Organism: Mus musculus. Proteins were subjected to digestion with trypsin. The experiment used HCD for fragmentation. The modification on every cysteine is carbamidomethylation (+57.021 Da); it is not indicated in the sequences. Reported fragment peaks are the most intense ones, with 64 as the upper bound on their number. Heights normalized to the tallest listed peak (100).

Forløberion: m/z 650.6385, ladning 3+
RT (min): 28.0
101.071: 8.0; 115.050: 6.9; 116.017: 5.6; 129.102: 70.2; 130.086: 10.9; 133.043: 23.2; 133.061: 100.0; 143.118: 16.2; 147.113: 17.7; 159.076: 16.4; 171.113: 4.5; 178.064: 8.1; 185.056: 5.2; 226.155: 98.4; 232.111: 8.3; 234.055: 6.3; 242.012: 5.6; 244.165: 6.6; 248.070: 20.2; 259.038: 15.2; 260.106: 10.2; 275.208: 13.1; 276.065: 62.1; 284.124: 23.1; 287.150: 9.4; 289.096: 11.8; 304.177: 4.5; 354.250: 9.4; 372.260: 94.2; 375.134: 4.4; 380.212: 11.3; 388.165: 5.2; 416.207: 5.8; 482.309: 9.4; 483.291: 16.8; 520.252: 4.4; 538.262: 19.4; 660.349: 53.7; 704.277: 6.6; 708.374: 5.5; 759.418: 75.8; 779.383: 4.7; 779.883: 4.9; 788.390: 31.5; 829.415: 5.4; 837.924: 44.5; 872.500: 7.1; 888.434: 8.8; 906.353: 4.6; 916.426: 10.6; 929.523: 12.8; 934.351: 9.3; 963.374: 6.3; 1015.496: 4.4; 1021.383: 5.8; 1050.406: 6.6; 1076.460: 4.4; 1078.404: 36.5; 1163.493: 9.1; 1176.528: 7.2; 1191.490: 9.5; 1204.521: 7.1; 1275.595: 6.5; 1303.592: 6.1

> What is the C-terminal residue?
Residue: lysine (K).

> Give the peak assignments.
ion	m/z
Imm-Q	101.071
internal GG	115.050
y1-18	129.102
y1-17	130.086
Imm-C(cam)	133.043
internal GI-28	143.118
y1	147.113
internal GI	171.113
internal PK	226.155
internal CV-28	232.111
a2	248.070
internal CV	260.106
y2	275.208
b2	276.065
internal CQ	289.096
y3-18	354.250
y3	372.260
b3	375.134
y6^2	380.212
internal VCQ	388.165
internal VCR	416.207
y4-18	482.309
y4-17	483.291
y5	660.349
y13^2	708.374
y6	759.418
y14-18^2	779.383
y14-17^2	779.883
y14^2	788.390
y15-17^2	829.415
y15^2	837.924
y7	872.500
a8	906.353
y8	929.523
b8	934.351
b9	1021.383
a10	1050.406
b10	1078.404
a11	1163.493
b11	1191.490

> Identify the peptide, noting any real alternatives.
DCVCREGGSGIVCQPKK (prob. 99%)